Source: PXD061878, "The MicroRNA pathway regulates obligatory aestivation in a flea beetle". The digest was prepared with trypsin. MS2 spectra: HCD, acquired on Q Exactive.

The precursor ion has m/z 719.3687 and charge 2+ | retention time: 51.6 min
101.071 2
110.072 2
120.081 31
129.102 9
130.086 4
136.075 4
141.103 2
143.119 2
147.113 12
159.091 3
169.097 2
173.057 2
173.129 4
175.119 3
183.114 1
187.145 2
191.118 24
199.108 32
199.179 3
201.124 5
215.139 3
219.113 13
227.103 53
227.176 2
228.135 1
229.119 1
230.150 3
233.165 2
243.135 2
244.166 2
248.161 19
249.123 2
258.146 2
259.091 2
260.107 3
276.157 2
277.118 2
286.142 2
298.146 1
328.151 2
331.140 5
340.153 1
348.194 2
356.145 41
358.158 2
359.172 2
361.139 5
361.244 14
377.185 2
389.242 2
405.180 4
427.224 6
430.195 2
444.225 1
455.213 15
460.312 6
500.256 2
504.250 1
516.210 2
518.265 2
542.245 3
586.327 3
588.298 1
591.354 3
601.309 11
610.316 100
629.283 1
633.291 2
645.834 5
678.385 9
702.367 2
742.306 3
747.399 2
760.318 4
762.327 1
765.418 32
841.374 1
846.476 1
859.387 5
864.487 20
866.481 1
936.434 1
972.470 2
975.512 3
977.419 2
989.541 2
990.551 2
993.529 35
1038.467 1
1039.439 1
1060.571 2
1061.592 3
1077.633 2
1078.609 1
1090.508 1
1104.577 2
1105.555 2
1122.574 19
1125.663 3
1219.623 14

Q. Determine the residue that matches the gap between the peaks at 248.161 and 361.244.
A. The gap is 113.083, which matches leucine or isoleucine (L/I), residue mass 113.084.

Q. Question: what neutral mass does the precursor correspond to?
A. Evaluating 2 × (m/z − 1.00728) gives 1436.723 Da.

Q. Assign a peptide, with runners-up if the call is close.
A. FAPEEVSSMVLTK 99%

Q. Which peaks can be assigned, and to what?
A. 147.113 -> y1 | 248.161 -> y2 | 361.244 -> y3 | 460.312 -> y4 | 591.354 -> y5 | 678.385 -> y6 | 765.418 -> y7 | 864.487 -> y8 | 993.529 -> y9 | 1122.574 -> y10 | 1219.623 -> y11 | 610.316 -> y11 2+ | 645.834 -> y12 2+ | 219.113 -> b2 | 129.102 -> y1-H2O | 130.086 -> y1-NH3 | 230.150 -> y2-H2O | 846.476 -> y8-H2O | 975.512 -> y9-H2O | 601.309 -> y11-H2O 2+ | 191.118 -> a2 | 141.103 -> int(AP-CO) | 169.097 -> int(AP) | 187.145 -> int(LT-CO) | 199.108 -> int(PE-CO) | 201.124 -> int(EV-CO) | 215.139 -> int(LT) | 227.103 -> int(PE) | 229.119 -> int(EV) | 259.091 -> int(EE) | 340.153 -> int(EEV-H2O) | 356.145 -> int(PEE) | 358.158 -> int(EEV) | 405.180 -> int(VSSM) | 455.213 -> int(PEEV) | 542.245 -> int(PEEVS) | 120.081 -> immonium F

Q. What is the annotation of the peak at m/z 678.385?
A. The ion at m/z 678.385 is y6, corresponding to the last 6 residues (SMVLTK), charge 1+.